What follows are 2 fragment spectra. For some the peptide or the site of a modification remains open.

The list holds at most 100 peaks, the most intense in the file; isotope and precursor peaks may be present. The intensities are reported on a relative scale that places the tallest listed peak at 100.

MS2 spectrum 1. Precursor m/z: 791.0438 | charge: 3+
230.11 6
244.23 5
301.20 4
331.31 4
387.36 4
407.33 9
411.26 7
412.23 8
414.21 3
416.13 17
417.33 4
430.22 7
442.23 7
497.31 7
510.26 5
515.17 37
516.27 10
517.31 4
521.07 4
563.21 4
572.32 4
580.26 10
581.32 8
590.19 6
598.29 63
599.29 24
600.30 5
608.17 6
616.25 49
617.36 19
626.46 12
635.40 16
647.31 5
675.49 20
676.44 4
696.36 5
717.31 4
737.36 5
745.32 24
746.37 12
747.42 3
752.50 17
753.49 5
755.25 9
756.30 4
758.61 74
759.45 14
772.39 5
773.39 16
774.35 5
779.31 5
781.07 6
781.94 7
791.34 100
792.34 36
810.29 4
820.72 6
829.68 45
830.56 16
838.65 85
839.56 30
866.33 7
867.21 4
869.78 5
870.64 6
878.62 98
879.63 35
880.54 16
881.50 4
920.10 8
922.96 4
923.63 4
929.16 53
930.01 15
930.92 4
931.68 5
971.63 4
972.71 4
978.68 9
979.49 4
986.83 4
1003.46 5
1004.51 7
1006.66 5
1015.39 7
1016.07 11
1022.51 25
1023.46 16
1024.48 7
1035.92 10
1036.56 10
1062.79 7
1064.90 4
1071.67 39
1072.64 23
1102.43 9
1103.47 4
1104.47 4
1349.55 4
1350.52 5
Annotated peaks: b2 at 230.11, y2 at 244.23, b3 at 301.20, y4-H3PO4 at 412.23, b4 at 416.13, y4 at 510.26, b5 at 515.17, b5 iso1 at 516.27, b6-H2O or y11-H3PO4++ at 598.29, b6 at 616.25, b6 iso1 at 617.36, y12-H3PO4++ at 626.46, y12++ at 675.49, p-H3PO4+++ at 758.61, y15++ at 829.68, y7 at 866.33, y7 iso1 at 867.21, y16++ at 878.62, y17-H2O++ at 920.10, y17++ at 929.16, y18++ at 978.68, y8 at 1003.46, b10-H2O at 1004.51, b20-H3PO4++ at 1015.39, b10 or y20-H3PO4++ at 1022.51, y19++ at 1035.92, y20++ at 1071.67, y12 at 1349.55
Top candidate: TKADVTPPPDGSTTHNLEVS[+79.9663]PK - 0.95
Theoretical neutral mass: 2370.1104 Da
Protein: Zinc finger protein 217 (ZNF217, O75362)

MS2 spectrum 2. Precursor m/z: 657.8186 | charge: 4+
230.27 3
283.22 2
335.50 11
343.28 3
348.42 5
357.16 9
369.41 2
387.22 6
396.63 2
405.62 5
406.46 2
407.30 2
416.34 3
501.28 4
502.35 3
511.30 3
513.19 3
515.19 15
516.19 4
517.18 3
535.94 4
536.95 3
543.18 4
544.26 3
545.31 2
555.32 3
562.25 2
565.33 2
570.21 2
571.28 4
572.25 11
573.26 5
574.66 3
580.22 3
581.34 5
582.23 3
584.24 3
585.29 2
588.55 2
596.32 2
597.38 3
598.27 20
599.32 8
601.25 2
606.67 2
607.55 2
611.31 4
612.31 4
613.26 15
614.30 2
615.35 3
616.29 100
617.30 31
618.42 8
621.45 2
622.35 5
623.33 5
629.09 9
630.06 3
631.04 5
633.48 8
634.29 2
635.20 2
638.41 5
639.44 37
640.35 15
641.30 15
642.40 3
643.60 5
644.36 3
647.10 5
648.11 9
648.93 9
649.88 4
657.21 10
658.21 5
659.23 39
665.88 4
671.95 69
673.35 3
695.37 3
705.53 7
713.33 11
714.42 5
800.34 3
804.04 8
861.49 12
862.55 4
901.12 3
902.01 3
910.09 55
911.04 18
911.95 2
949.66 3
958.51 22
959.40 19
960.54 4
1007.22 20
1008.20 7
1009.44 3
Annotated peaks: none made
Top candidate: not identified

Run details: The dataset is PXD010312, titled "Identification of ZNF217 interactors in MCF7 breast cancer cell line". Organism: Homo sapiens. The study identifies chromatin-bound protein interactors of the transcription factor ZNF217 in the MCF7 breast cancer cell line using RIME (rapid immunoprecipitation mass spectrometry of endogenous proteins). Sample details: strain: MCF7; material: cells; treatment: pull-down with anti-ZNF217 antibody (RIME). Digestion of the proteins employed trypsin. Run on LTQ Orbitrap, fragmented with CID. Expect fragment mass errors of up to 0.5 m/z.